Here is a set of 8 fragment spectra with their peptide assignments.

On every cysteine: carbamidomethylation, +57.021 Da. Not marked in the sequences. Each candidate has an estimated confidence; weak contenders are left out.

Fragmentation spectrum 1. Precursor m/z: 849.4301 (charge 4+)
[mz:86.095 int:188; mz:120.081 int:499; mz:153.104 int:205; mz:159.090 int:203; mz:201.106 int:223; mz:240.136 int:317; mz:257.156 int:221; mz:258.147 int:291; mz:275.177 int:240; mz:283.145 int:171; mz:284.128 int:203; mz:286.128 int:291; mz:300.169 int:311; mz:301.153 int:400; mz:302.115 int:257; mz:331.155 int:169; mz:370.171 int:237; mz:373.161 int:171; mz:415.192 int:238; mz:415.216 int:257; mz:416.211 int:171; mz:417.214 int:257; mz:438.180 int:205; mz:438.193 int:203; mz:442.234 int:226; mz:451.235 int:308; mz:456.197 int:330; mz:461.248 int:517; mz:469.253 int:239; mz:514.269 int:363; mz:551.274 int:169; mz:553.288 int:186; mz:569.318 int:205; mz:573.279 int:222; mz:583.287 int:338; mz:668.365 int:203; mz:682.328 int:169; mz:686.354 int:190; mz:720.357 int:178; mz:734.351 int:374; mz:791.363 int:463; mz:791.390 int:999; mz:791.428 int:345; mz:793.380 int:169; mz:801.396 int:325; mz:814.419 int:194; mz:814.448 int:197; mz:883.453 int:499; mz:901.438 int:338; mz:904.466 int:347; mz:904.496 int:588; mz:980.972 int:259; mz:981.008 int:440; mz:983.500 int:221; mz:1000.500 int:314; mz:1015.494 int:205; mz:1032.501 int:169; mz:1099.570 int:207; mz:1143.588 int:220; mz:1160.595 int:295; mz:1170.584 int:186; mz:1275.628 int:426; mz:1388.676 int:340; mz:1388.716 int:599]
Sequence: IWDVSVNSVVSTFPMGSTVLDQQLGCLWQK
Confidence in the match: 0.99
Theoretical neutral mass: 3393.6737 Da | Backbone bonds with an ion: 16 of 29 | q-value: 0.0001 | Species: Homo sapiens | Stretches of unproven order: I1-W2, S5-N7, S11-F13, P14-V19, C26-L27, Q29-K30
Assignments:
- 86.10: L/I immonium
- 120.08: F immonium
- 159.09: W immonium
- 258.15: y2-17
- 275.18: y2
- 300.17: b2
- 302.12: int(WD)
- 415.19: b3
- 461.25: y3
- 514.27: b4
- 583.29: b5-18
- 686.35: y11-17(2+)
- 734.35: y5
- 791.39: y6
- 814.42: b7
- 901.44: b8
- 904.47: y7
- 980.97: y17(2+)
- 983.50: b9-17
- 1000.50: b9
- 1015.49: y8-17
- 1099.57: b10
- 1160.60: y9
- 1275.63: y10
- 1388.68: y25-18(2+)
- 1388.72: y11

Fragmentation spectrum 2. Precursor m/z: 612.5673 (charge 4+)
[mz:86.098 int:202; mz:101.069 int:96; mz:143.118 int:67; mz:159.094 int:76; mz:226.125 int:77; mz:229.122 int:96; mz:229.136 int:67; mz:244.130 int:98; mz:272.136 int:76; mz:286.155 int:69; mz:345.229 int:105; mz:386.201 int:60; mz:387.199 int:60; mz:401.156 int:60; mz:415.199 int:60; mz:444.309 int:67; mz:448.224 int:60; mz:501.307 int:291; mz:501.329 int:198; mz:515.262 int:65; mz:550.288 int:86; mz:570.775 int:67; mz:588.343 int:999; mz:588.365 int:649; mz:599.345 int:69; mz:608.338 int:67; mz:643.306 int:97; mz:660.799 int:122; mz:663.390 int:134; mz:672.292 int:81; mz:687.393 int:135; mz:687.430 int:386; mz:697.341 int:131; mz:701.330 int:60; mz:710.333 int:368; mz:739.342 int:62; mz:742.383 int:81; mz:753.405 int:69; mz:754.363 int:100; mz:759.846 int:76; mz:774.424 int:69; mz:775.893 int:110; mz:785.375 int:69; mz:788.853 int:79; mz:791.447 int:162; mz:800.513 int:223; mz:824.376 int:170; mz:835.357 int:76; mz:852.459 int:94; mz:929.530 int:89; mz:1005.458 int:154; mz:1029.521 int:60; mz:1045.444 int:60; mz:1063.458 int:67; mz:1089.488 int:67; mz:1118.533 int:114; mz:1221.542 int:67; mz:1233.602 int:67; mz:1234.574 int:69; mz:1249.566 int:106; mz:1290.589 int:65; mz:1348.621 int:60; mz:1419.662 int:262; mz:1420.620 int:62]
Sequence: AVCGFHLGYLDGEVELVSGVVAR
Confidence in the match: 0.99
Theoretical neutral mass: 2446.2315 Da | Backbone bonds with an ion: 11 of 22 | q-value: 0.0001 | Species: Homo sapiens | Stretches of unproven order: A1-H6, G8-Y9, D11-G12, L16-V17, G19-V20, V21-R23
Assignments:
- 86.10: L/I immonium
- 143.12: a2
- 244.13: int(VSG)
- 345.23: y3
- 501.31: y5
- 588.34: y6
- 672.29: b6
- 701.33: b13-18(2+)
- 710.33: b13(2+)
- 759.85: b14(2+)
- 785.38: b7
- 800.51: y8
- 824.38: b15(2+)
- 929.53: y9
- 1005.46: b9
- 1118.53: b10
- 1290.59: b12
- 1419.66: b13

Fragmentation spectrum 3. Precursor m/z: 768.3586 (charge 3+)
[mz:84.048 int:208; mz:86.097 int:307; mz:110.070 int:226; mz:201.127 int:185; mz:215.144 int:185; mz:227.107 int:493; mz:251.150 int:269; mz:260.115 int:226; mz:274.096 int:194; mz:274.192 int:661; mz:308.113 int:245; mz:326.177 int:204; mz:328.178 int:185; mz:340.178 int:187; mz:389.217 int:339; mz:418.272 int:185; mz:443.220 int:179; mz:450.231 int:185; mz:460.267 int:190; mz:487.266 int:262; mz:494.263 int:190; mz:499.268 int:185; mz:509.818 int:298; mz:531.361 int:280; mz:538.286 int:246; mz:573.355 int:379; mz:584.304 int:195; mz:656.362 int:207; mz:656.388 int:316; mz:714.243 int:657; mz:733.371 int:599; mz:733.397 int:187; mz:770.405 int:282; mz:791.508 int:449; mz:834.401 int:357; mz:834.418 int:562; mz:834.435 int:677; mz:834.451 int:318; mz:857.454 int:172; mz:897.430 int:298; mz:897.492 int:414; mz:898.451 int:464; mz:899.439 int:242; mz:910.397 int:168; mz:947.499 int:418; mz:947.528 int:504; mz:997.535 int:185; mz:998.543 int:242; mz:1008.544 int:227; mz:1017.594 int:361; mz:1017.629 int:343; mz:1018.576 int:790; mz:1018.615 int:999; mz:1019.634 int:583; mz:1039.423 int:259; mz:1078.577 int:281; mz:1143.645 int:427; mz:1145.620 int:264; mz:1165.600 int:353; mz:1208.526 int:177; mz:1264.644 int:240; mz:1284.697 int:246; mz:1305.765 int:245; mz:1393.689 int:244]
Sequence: FCEYNPVEVSMLTCLADVR
Confidence in the match: 0.90
Theoretical neutral mass: 2302.0432 Da | Backbone bonds with an ion: 8 of 18 | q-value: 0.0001 | Species: Homo sapiens | Stretches of unproven order: F1-C2, E3-V7, V9-M11, C14-A16, V18-R19
Assignments:
- 86.10: L/I immonium
- 274.19: y2
- 308.11: b2
- 389.22: y3
- 733.37: y6
- 834.42: y7
- 947.50: y8
- 1039.42: b8
- 1264.64: y11
- 1393.69: y12

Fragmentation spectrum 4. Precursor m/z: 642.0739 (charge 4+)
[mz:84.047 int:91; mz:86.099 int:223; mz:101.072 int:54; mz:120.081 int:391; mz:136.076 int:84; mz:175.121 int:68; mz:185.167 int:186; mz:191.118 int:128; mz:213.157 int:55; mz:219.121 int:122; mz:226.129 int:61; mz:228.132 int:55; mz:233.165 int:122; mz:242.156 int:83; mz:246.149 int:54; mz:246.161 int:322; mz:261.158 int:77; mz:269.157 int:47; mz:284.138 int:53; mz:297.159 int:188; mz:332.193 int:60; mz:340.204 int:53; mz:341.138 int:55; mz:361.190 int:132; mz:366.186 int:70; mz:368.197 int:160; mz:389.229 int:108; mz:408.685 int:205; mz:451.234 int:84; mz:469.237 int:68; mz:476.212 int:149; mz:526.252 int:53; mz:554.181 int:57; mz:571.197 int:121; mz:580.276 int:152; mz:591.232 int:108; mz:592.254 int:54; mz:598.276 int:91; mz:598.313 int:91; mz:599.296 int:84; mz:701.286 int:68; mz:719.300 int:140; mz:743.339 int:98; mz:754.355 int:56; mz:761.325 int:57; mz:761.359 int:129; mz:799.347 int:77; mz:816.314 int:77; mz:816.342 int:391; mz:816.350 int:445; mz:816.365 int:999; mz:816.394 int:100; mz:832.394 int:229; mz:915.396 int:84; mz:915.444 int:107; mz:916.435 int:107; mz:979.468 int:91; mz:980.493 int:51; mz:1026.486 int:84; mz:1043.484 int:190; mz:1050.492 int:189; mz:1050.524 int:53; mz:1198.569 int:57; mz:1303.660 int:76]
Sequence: VLPAQATEYAFAFIQVPQDDDAR
Confidence in the match: 0.90
Theoretical neutral mass: 2564.2547 Da | Backbone bonds with an ion: 11 of 22 | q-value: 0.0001 | Species: Homo sapiens | Stretches of unproven order: V1-L2, P3-A10, F11-A12, F13-I14, Q15-V16
Assignments:
- 86.10: L/I immonium
- 101.07: Q immonium
- 120.08: F immonium
- 136.08: Y immonium
- 175.12: y1
- 185.17: a2
- 213.16: b2
- 246.16: y2
- 297.16: int(PAQ)
- 361.19: y3
- 366.19: int(FAF)
- 368.20: int(PAQA)
- 408.69: y7(2+)
- 476.21: y4
- 591.23: y5
- 701.29: y6-18
- 719.30: y6
- 761.36: y13(2+)
- 816.35: y7
- 1043.48: y9
- 1303.66: y11

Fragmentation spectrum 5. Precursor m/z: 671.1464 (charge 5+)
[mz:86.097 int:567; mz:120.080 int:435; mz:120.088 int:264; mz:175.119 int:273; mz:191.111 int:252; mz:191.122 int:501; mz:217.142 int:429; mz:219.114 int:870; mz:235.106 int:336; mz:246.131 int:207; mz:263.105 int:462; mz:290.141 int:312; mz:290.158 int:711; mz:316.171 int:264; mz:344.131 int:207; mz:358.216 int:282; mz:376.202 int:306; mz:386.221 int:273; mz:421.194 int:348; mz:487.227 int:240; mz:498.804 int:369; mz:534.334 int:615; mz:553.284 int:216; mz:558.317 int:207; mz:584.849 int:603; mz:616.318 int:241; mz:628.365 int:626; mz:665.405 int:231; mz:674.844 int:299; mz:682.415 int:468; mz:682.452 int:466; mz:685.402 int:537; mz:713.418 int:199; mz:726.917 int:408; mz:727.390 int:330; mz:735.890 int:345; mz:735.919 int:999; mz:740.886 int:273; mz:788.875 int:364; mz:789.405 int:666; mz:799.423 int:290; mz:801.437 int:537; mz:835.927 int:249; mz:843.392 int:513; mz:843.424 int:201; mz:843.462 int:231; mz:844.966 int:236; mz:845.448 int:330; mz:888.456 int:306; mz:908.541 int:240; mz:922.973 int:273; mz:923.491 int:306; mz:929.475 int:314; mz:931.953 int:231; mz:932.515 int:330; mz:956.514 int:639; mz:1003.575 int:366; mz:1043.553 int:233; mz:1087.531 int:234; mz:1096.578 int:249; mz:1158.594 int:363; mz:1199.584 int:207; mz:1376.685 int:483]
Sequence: AFAMIIDKLEEDISSSMTNSTAASRPPVTLR
Confidence in the match: 0.90
Theoretical neutral mass: 3350.6850 Da | Backbone bonds with an ion: 13 of 30 | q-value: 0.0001 | Species: Homo sapiens | Stretches of unproven order: A1-F2, A3-M4, I5-L9, E10-D12, I13-S14, T18-N19, A23-R25, P26-L30
Assignments:
- 86.10: L/I immonium
- 120.08: F immonium
- 175.12: y1
- 191.12: a2
- 219.11: b2
- 316.17: int(AMI)
- 358.22: int(MII)
- 421.19: b4
- 498.80: y9(2+)
- 534.33: y10(2+)
- 584.85: y11(2+)
- 628.37: y12(2+)
- 665.41: y6-17
- 682.42: y6
- 726.92: y14-18(2+)
- 727.39: y14-17(2+)
- 735.92: y14(2+)
- 801.44: y15(2+)
- 835.93: y16-18(2+)
- 888.46: y17(2+)
- 908.54: y8-17
- 922.97: y18-18(2+)
- 1003.58: b9
- 1376.69: b12

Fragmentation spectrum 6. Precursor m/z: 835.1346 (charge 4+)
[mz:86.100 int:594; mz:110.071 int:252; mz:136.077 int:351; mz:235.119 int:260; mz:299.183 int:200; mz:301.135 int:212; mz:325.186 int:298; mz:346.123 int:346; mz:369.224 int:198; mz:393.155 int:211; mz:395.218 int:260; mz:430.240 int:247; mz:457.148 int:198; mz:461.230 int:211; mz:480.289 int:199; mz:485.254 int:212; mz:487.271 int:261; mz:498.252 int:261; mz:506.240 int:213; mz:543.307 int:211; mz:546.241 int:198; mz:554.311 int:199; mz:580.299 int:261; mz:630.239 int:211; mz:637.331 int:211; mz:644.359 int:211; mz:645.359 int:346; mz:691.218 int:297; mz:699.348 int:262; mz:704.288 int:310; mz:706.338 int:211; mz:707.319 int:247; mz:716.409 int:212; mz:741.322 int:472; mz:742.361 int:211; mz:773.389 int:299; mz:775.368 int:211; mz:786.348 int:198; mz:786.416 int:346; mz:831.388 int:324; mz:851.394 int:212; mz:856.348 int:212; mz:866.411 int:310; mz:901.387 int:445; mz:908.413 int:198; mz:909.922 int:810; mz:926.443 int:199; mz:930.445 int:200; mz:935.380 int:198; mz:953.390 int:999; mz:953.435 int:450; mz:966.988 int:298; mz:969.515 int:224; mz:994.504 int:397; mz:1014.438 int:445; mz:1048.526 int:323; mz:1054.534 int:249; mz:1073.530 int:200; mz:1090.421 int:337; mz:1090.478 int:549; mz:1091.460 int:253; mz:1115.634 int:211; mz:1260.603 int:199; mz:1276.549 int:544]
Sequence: CQGCQGPILDNYISALSALWHPDCFVCR
Confidence in the match: 0.90
Theoretical neutral mass: 3336.4937 Da | Backbone bonds with an ion: 9 of 27 | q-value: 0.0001 | Species: Homo sapiens | Stretches of unproven order: C1-G3, C4-G6, P7-L9, D10-I13, A15-L19, W20-H21, C24-R28
Assignments:
- 110.07: H immonium
- 136.08: Y immonium
- 346.12: b3
- 691.22: b6
- 741.32: y5
- 775.37: y19(3+)
- 856.35: y6
- 866.41: y14(2+)
- 909.92: y15(2+)
- 935.38: y7-18
- 953.39: y7
- 1014.44: b9
- 1276.55: y9

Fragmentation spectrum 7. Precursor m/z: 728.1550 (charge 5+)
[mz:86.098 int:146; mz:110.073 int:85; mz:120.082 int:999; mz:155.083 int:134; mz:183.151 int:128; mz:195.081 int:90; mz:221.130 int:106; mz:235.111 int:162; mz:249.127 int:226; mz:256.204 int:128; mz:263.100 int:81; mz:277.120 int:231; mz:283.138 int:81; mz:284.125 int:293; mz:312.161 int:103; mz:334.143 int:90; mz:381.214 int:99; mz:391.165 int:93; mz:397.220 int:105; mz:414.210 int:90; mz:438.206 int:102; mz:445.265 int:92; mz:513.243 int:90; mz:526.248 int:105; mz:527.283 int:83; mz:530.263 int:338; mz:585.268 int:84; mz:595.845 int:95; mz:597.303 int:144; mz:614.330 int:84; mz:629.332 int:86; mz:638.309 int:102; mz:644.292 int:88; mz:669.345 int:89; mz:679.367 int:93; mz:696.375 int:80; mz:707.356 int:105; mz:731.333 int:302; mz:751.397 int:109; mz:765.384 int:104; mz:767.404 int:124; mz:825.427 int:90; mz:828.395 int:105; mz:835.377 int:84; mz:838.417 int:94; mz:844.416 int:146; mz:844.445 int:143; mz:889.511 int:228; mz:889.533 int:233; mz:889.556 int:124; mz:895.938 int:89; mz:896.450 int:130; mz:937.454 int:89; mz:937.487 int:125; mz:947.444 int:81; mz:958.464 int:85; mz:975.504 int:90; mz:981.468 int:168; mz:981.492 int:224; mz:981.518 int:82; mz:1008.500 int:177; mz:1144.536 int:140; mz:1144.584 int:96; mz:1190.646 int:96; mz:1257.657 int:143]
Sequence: FENAAAGNKPEAVEVTFADFDGVLYHISNPNGDK
Confidence in the match: 0.90
Theoretical neutral mass: 3635.7169 Da | Backbone bonds with an ion: 11 of 33 | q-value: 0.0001 | Species: Homo sapiens | Stretches of unproven order: F1-E2, A4-A18, F20-D21, G22-L24, P30-K34
Assignments:
- 86.10: L/I immonium
- 110.07: H immonium
- 120.08: F immonium
- 249.13: a2
- 277.12: b2
- 334.14: int(FAD)
- 391.17: b3
- 397.22: int(GNKP)
- 526.25: int(PEAVE)
- 530.26: y5
- 644.29: y6
- 707.36: y13(2+)
- 731.33: y7
- 838.42: y15(2+)
- 844.42: y8
- 895.94: y16(2+)
- 981.47: y9
- 1144.54: y10

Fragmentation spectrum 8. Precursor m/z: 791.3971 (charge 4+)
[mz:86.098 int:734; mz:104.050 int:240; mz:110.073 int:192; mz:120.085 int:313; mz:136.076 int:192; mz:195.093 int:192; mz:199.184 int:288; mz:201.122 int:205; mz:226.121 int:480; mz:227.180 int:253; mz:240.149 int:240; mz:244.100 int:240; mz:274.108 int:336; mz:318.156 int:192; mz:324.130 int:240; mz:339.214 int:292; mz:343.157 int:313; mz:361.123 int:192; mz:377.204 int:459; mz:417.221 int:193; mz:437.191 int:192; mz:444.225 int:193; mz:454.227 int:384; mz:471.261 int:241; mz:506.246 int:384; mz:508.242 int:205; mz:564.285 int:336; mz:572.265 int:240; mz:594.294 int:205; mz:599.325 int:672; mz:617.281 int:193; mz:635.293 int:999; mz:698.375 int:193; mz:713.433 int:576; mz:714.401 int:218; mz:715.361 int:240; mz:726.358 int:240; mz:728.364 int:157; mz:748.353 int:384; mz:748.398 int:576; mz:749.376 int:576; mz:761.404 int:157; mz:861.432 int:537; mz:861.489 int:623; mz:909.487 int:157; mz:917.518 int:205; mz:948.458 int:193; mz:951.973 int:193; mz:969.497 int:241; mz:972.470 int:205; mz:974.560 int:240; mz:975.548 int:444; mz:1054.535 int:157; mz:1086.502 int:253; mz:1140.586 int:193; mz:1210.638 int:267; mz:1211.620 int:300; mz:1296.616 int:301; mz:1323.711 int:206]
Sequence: GKGDLQPQLDSALQDVNDMYLLLEETEK
Confidence in the match: 0.90
Theoretical neutral mass: 3161.5438 Da | Backbone bonds with an ion: 9 of 27 | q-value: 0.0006 | Species: Homo sapiens | Stretches of unproven order: G1-L5, P7-A12, Q14-V16, N17-Y20, T26-K28
Assignments:
- 86.10: L/I immonium
- 104.05: M immonium
- 136.08: Y immonium
- 226.12: b3-17
- 274.11: int(DSA)
- 318.16: y5(2+)
- 361.12: int(NDM)
- 377.20: y3
- 454.23: b5-17
- 471.26: b5
- 506.25: y4
- 599.33: b6
- 617.28: y5-18
- 635.29: y5
- 749.38: y12(2+)
- 974.56: y8
- 1086.50: b20-17(2+)
- 1210.64: b12
- 1323.71: b13

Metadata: The sample was prepared from Homo sapiens. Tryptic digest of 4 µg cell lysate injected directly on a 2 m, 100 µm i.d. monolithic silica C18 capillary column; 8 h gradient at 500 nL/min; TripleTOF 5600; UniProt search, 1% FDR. The sample was digested using trypsin. Data were collected on TripleTOF 5600.